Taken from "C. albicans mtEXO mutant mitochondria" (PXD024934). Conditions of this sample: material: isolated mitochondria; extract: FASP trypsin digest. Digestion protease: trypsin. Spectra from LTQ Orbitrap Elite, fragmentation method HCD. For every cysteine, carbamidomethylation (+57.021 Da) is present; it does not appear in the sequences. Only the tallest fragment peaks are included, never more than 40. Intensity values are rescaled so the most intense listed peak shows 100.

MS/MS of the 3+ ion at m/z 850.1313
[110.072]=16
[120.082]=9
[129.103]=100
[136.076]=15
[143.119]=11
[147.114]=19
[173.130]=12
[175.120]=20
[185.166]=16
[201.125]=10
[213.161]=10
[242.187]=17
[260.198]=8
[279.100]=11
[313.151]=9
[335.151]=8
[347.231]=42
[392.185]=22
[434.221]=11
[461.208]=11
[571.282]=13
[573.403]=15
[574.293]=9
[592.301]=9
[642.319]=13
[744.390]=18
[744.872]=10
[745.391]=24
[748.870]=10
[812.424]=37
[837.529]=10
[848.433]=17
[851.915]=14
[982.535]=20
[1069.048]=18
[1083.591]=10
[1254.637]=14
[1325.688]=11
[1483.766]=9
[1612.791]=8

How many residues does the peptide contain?
Number of residues: 26.

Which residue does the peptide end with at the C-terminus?
R (arginine).

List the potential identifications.
#1 GLIKPGGTIVEGTAGNTGIGLAHVCR - 99%

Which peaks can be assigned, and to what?
110.072: Imm-H
143.119: a2
175.120: y1
313.151: y5-NH3^2
335.151: y2
434.221: y3
571.282: y4
642.319: y5
812.424: y7
837.529: b9
982.535: y9
1069.048: y22^2
1083.591: y10
1254.637: y12
1325.688: y13
1483.766: y15
1612.791: y16

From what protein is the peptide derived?
Cysteine synthase 1 (CAALFM_C704210CA, A0A1D8PRJ1), residues 83 to 108.

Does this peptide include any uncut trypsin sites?
No, none.